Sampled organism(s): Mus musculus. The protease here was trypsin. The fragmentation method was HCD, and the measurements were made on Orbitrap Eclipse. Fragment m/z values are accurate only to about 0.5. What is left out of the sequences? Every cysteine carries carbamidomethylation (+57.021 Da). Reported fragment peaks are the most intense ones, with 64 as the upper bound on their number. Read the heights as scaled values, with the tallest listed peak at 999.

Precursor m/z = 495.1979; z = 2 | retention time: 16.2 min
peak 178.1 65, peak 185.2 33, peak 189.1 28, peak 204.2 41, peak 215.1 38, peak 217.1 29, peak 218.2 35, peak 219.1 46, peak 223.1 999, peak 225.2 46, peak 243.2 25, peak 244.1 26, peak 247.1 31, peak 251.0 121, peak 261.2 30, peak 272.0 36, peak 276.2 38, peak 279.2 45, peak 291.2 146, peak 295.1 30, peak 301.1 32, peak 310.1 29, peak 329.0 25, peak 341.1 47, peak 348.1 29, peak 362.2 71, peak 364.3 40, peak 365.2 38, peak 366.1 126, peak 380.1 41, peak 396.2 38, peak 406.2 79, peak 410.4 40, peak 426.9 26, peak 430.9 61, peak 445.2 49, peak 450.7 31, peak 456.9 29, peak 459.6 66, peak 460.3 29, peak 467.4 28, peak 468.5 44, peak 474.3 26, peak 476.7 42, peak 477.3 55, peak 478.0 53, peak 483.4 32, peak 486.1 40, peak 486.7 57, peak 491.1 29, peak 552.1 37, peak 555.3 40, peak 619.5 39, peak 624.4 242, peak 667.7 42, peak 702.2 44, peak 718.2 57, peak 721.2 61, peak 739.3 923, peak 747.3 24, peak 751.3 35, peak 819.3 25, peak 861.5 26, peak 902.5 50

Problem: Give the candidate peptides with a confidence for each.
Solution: SYDMSDSGK (secure)

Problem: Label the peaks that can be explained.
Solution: y_2+ 204.2, y_3+ 291.2, y_4+ 406.2, y_6+ 624.4, y_7+ 739.3, y_8+ 902.5, b_2+ 251.0, b_3+ 366.1, b_3-H2O+ 348.1, a_2+ 223.1

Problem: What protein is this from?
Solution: ATP-dependent 6-phosphofructokinase, platelet type (Pfkp, Q9WUA3), residues 766 to 774.

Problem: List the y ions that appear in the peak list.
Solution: y2, y3, y4, y6, y7 and y8.